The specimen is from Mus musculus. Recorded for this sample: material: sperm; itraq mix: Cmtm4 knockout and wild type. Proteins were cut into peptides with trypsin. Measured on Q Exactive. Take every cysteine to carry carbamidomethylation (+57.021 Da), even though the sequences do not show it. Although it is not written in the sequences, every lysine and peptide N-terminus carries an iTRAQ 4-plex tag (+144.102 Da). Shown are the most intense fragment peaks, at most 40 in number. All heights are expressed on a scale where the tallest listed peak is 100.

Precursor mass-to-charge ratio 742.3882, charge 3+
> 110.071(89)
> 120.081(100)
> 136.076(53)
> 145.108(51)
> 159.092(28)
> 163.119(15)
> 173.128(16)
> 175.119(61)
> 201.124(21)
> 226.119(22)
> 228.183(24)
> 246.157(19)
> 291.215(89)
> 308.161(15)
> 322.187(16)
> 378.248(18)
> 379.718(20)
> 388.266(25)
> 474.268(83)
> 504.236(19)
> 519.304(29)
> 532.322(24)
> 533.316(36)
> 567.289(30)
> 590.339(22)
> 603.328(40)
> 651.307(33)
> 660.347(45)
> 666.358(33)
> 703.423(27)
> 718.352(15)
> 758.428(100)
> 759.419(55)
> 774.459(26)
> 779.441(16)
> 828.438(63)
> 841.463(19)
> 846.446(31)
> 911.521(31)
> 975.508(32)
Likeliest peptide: TIDWVSFVEVM[Oxidation]PQNQK
Confidence: very strong
Modified residues: oxidation on M11
Elemental formula: C95[13C]6H157N23[15N]2O29S
Calculated monoisotopic mass: 2224.1442 Da
Error: -0.6 ppm
Matched intensity: 55%
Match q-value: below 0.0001
Protein: ATP synthase peripheral stalk subunit d, mitochondrial (Atp5pd, Q9DCX2)
Location: 10-25
Taxon: Mus musculus
Residues whose order the peaks leave open: I2-D3, F7-V8, E9-M11, P12-Q13, N14-Q15
Interpreted peaks:
120.081: imm. F
145.108: cleaved tag
159.092: imm. W
226.119: internal PQ
246.157: b1
291.215: y1
379.718: y5^2
474.268: b3
533.316: y3
567.289: y8^2
660.347: b4
758.428: y5
759.419: b5
828.438: b6-H2O
841.463: y6-CH4SO
846.446: b6
975.508: b7-H2O